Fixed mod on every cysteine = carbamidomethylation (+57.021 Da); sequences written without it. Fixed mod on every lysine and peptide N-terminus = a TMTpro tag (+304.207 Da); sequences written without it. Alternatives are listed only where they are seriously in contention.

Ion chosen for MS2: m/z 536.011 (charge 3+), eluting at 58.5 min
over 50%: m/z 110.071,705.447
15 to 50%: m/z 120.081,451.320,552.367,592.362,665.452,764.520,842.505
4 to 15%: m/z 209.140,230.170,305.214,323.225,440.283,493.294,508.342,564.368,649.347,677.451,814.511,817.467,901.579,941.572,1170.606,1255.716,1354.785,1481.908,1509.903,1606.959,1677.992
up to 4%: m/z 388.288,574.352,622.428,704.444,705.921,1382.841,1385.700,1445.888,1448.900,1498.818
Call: TSVLHVLTK (confidence 0.99)
Mods: only the fixed ones; Monoisotopic mass: 1605.0111 Da; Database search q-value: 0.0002; Protein match: Pyruvate dehydrogenase phosphatase regulatory subunit, mitochondrial (Pdpr, A0A8I5ZQQ3); Precursor neutral mass: 1605.011 Da
Annotated peaks: imm H = 110.071, b4 = 705.447, b3 = 592.362, y3 = 665.452, b5 = 842.505, y2 = 552.367, y1 = 451.320, y4 = 764.520, b2 = 493.294, b6 = 941.572, a3 = 564.368, intact tag = 305.214, a5 = 814.511, a4 = 677.451, y5 = 901.579, b3-H2O = 574.352

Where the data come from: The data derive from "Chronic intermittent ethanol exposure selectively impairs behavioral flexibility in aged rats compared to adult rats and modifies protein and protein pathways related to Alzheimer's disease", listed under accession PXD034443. Source species: Rattus norvegicus. Experimental condition: material: hippocampus; time: young adult (8 weeks old at start); tmt mix: ethanol gavage and water gavage rats; fraction: 21. Cleavage enzyme: trypsin. The mass spectrometer was Q Exactive HF.